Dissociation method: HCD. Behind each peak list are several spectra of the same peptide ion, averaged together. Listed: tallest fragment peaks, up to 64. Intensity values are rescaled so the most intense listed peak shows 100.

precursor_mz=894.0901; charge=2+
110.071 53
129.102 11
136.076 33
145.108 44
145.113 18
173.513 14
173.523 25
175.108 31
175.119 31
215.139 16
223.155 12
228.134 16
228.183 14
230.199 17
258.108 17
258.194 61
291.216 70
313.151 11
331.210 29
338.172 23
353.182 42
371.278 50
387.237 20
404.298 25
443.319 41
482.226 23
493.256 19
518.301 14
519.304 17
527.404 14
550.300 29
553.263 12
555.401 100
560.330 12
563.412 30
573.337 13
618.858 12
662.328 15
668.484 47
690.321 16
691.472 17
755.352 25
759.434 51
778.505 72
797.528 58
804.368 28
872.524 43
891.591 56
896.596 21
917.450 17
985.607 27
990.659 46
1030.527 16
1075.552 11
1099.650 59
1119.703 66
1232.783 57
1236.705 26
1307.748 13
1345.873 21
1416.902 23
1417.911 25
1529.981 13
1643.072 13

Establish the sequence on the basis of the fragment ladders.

The 2+ precursor ion, m/z 894.0901, has neutral mass 1786.166 Da.

y ions in order from the C-terminus, measured from water plus a proton (19.018):
y1 291.216: +272.198 = K(+144.10)
y2 563.412: +272.196 = K(+144.10)
y3 691.472: +128.060 = Q
y4 778.505: +87.033 = S
y5 891.591: +113.086 = L/I
y6 990.659: +99.068 = V
y7 1119.703: +129.044 = E
y8 1232.783: +113.080 = L/I
y9 1345.873: +113.090 = L/I
y10 1416.902: +71.029 = A
y11 1529.981: +113.079 = L/I
Final y -> MH+: 257.19 = L/I with the terminal +144.10

The b series is read from the N-terminus and starts from a proton (1.007):
b1 258.194: +257.187 = L/I with the terminal +144.10
b2 371.278: +113.084 = L/I
b4 555.401: +184.123 = a gap (could be A + L/I, in either order)
b5 668.484: +113.083 = L/I
b6 797.528: +129.044 = E
b7 896.596: +99.068 = V

The sequence assigned to this spectrum is [+144.1021]-LIALLEVLSQK[+144.1021]K[+144.1021], and its computed mass is 1786.166 Da. These steps cannot tell L from I.

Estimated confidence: 0.99
Peak labels:
- y1, 291.216
- y2, 563.412
- y3, 691.472
- y4, 778.505
- y5, 891.591
- y6, 990.659
- y7, 1119.703
- y8, 1232.783
- y9, 1345.873
- y10, 1416.902
- y11, 1529.981
- b1, 258.194
- b2, 371.278
- b4, 555.401
- b5, 668.484
- b6, 797.528
- b7, 896.596
- a1, 230.199
- a4, 527.404
- whole tag, 145.108
- y10 iso1, 1417.911